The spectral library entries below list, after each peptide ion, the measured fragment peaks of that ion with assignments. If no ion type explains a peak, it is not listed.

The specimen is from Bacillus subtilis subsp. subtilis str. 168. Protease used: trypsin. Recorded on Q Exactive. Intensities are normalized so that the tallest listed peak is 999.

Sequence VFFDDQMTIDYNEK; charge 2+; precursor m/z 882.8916
-----
- pico 120.081 intens. 999 imm F
- pico 219.149 intens. 603 a2
- pico 247.144 intens. 457 b2
- pico 136.076 intens. 248 imm Y
- pico 390.199 intens. 185 y3
- pico 668.288 intens. 130 y5
- pico 1013.458 intens. 116 y8
- pico 129.102 intens. 104 y1-H2O
- pico 295.142 intens. 92 int FF
- pico 378.130 intens. 83 int FDD
- pico 244.093 intens. 82 int DQ
- pico 147.113 intens. 82 y1
- pico 1371.574 intens. 49 y11
- pico 263.101 intens. 47 int FD
- pico 781.365 intens. 45 y6
- pico 267.151 intens. 43 int FF-CO
-----
Probability correct: 99%

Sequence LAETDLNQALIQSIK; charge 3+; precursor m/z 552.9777
-----
- pico 701.456 intens. 999 y6
- pico 588.371 intens. 925 y5
- pico 157.134 intens. 791 a2
- pico 185.129 intens. 659 b2
- pico 772.496 intens. 650 y7
- pico 129.103 intens. 633 y1-H2O
- pico 147.113 intens. 607 y1
- pico 347.230 intens. 402 y3
- pico 530.246 intens. 365 b5
- pico 101.071 intens. 339 imm Q
- pico 475.288 intens. 334 y4
- pico 130.086 intens. 329 y1-NH3
- pico 311.171 intens. 297 int IQS-H2O
- pico 201.123 intens. 240 int SI
- pico 643.326 intens. 238 b6
- pico 201.088 intens. 225 int AE
- pico 329.181 intens. 200 int IQS
- pico 260.196 intens. 187 y2
- pico 346.126 intens. 185 int ETD
- pico 512.236 intens. 179 b5-H2O
- pico 442.270 intens. 174 y8-NH3²⁺
- pico 173.129 intens. 164 int SI-CO
- pico 243.109 intens. 158 int NQ
- pico 457.282 intens. 153 y4-H2O
- pico 199.180 intens. 150 int LI-CO
- pico 242.150 intens. 147 int IQ
- pico 900.545 intens. 144 y8
- pico 227.176 intens. 137 int LI
- pico 228.135 intens. 135 int LN
- pico 229.118 intens. 132 int DL
- pico 417.160 intens. 117 int AETD
- pico 102.056 intens. 117 imm E
- pico 183.112 intens. 111 int SI-H2O
- pico 458.267 intens. 93 y4-NH3
- pico 217.080 intens. 83 int TD
- pico 615.338 intens. 82 a6
- pico 173.092 intens. 81 int AE-CO
-----
Probability correct: 99%

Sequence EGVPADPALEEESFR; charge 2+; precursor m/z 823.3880
-----
- pico 284.125 intens. 999 int PAD
- pico 1077.523 intens. 965 y9
- pico 187.072 intens. 415 b2
- pico 1360.639 intens. 321 y12
- pico 169.098 intens. 262 int PA
- pico 141.102 intens. 254 int PA-CO
- pico 1192.545 intens. 170 y10
- pico 680.821 intens. 157 y12²⁺
- pico 980.465 intens. 113 y8
- pico 796.345 intens. 92 y6
- pico 539.264 intens. 61 y9²⁺
- pico 286.143 intens. 57 b3
- pico 1263.580 intens. 51 y11
- pico 169.061 intens. 42 b2-H2O
- pico 258.144 intens. 39 a3
-----
Probability correct: 99%

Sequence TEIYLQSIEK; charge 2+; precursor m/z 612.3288
-----
- pico 231.098 intens. 999 b2
- pico 203.103 intens. 699 a2
- pico 129.103 intens. 627 y1-H2O
- pico 136.076 intens. 500 imm Y
- pico 147.113 intens. 303 y1
- pico 993.562 intens. 254 y8
- pico 880.478 intens. 223 y7
- pico 130.087 intens. 208 y1-NH3
- pico 476.272 intens. 162 y4
- pico 101.071 intens. 145 imm Q
- pico 249.161 intens. 136 int IY-CO
- pico 277.155 intens. 122 int IY
- pico 344.182 intens. 121 b3
- pico 201.123 intens. 119 int SI
- pico 102.056 intens. 116 imm E
- pico 604.333 intens. 116 y5
- pico 717.421 intens. 75 y6
-----
Probability correct: 99%